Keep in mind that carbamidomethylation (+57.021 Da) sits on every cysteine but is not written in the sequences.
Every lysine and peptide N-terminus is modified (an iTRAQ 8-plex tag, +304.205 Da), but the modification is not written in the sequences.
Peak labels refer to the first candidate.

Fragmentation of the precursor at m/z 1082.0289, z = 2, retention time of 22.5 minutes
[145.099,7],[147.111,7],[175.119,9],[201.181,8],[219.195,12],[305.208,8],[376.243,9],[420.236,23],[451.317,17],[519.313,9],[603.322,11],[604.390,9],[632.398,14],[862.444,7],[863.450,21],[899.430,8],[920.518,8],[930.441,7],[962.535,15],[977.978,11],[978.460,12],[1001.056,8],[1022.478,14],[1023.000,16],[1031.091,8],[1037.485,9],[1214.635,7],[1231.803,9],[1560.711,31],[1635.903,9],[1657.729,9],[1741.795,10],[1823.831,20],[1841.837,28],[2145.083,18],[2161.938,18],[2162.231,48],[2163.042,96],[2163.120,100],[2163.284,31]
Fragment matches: 420.236 b1, 519.313 b2, 604.390 a3, 632.398 b3, 863.450 b5, 930.441 b14++, 962.535 b6, 977.978 b15-H2O++, 1022.478 b16++, 1214.635 b8, 1560.711 b11, 1657.729 b12, 1841.837 b14-H2O, 2163.042 p
Hits:
#1 DVLACVHDGCEPTTLAT [probable, 90%]
Chemical formula: C83[13C]7H147N24[15N]O32S2 | Calculated mass: 2162.0291 Da | Error: +6.6 ppm | Backbone bonds with an ion: 10 of 16 | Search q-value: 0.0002

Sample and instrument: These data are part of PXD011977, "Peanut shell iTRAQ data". Derived from Arachis hypogaea. The peptides result from digestion with trypsin. Acquired on TripleTOF 5600.